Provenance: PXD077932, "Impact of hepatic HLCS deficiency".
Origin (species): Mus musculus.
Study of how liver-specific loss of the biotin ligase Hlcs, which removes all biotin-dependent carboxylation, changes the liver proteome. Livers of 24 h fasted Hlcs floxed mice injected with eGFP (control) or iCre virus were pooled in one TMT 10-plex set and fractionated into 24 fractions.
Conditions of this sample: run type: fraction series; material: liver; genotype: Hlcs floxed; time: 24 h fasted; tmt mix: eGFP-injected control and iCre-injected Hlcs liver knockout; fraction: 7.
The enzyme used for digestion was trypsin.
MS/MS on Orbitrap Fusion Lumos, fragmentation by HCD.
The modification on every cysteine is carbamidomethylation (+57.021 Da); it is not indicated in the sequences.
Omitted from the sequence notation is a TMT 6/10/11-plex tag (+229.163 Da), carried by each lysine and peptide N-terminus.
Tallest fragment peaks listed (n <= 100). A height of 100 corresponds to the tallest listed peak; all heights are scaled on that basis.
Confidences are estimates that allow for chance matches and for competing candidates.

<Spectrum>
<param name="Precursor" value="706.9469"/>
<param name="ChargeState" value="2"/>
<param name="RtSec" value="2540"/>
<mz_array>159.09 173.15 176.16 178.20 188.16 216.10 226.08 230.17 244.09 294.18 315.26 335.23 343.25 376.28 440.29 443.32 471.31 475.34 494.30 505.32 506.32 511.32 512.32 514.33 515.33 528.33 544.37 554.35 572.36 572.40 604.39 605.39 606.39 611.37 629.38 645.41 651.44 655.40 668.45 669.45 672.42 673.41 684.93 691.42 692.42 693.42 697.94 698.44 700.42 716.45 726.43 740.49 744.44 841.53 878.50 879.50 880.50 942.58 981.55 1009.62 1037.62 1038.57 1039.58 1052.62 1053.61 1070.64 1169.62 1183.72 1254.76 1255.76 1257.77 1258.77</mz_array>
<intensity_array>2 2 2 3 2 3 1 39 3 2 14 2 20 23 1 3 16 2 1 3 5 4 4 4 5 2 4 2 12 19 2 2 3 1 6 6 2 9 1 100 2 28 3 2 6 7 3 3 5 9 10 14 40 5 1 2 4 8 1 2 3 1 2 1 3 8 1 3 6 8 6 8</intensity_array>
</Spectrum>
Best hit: IQTTAPPVK [99%]
Mass error: -0.8 ppm | Matched intensity: 76% | Bond coverage: 8 of 8 | Measured neutral mass: 1411.879 Da | Order not shown by the fragments: none
Ion assignments: 230.17 [tag ion]; 294.18 [internal PPV]; 315.26 [a1]; 335.23 [y4²⁺]; 343.25 [b1]; 376.28 [y1]; 443.32 [a2]; 471.31 [b2]; 475.34 [y2]; 544.37 [a3]; 554.35 [b3-H2O]; 572.36 [b3]; 572.40 [y3]; 645.41 [a4]; 651.44 [y4-H2O]; 655.40 [b4-H2O]; 669.45 [y4]; 673.41 [b4]; 697.94 [precursor-H2O²⁺]; 698.44 [precursor-NH3²⁺]; 716.45 [a5]; 726.43 [b5-H2O]; 740.49 [y5]; 744.44 [b5]; 841.53 [y6]; 942.58 [y7]; 1009.62 [a8]; 1037.62 [b8]; 1052.62 [y8-H2O]; 1053.61 [y8-NH3]; 1070.64 [y8]